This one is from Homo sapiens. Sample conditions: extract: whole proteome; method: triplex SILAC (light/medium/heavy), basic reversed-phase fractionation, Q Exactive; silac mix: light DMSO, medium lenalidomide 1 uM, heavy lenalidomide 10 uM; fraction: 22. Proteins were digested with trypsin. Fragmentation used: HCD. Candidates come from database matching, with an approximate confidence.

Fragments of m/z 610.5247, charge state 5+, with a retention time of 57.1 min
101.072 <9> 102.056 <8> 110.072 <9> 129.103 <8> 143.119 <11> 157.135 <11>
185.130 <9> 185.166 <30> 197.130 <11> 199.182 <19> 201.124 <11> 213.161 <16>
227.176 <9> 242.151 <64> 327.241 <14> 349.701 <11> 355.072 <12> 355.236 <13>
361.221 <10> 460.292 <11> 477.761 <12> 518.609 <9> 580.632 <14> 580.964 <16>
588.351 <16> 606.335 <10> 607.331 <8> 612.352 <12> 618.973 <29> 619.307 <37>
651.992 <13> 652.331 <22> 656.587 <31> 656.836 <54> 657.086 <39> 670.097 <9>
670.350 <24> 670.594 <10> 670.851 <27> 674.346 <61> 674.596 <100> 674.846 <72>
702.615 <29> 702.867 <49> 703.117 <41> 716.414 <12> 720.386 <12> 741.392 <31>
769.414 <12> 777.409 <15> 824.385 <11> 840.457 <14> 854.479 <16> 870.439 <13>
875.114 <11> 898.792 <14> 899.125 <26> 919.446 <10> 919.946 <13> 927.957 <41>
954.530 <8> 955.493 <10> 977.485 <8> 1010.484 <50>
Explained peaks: y3 (361.221), y4 (460.292), y5 (588.351), y6 (716.414), y8^2 (477.761), y10^2 (606.335), y11^2 (670.851), y12^2 (720.386), y13^2 (777.409), y13^3 (518.609), y15^2 (870.439), y15^3 (580.632), y16^2 (927.957), y16^3 (618.973), y17^2 (977.485), y17^3 (651.992), y23^3 (875.114), y24^3 (898.792), b3 (242.151), b4 (355.236), y6-H2O^2 (349.701), y16-NH3^2 (919.446), a2 (101.072), a4 (327.241), E immonium (102.056), H immonium (110.072), y15^3+i (580.964), y16^3+i (619.307), y17^3+i (652.331), y24^3+i (899.125), y16-NH3^2+i (919.946)
Shortlist:
1. AGLLAGDRLVEVN[Deamidated]GENVEKETHQQVVSR (99%)
Modifications: deamidation on N13 | Formula: C128H214N40O46 | Calculated mass: 3047.5636 Da | Precursor error: +7.7 ppm | Explained intensity: 39% | Protein match: Na(+)/H(+) exchange regulatory cofactor NHE-RF1 (NHERF1, O14745) | Position in protein: 51-78 | Protein's organism: Homo sapiens | Neutral mass: 3047.587 Da